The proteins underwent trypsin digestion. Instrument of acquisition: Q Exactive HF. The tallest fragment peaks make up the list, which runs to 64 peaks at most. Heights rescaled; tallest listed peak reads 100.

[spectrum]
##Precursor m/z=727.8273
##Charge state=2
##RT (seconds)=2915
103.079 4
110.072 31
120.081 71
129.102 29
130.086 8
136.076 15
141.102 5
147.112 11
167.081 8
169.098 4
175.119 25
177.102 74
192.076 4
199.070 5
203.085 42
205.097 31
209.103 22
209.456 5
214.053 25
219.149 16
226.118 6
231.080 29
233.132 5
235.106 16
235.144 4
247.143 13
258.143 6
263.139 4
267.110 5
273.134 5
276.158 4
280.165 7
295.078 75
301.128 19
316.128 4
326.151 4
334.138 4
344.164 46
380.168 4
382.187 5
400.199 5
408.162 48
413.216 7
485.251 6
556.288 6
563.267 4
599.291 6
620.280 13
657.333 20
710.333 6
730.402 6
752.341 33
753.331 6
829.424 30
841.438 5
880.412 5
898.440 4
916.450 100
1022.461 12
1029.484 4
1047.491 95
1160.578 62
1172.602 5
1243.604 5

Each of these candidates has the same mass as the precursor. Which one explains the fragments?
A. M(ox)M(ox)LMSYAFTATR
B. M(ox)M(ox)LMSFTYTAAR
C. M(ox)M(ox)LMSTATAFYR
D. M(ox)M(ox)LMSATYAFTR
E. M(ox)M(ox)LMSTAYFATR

C - M(ox)M(ox)LMSTATAFYR. Number of matched b and y ions: 7 for A, 7 for B, 10 for C, 8 for D and 8 for E.

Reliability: confident, 99%
Labelled peaks: 916.450: y8+ | 1047.491: y9+ | 295.078: b2+ | 120.081: imm F | 1160.578: y10+ | 408.162: b3+ | 344.164: b3-CH4SO+ | 829.424: y7+ | 231.080: b2-CH4SO+ | 175.119: y1+ | 657.333: y5+ | 136.076: imm Y | 485.251: y3+ | 556.288: y4+ | 1029.484: y9-H2O+ | 380.168: a3+ | 898.440: y8-H2O+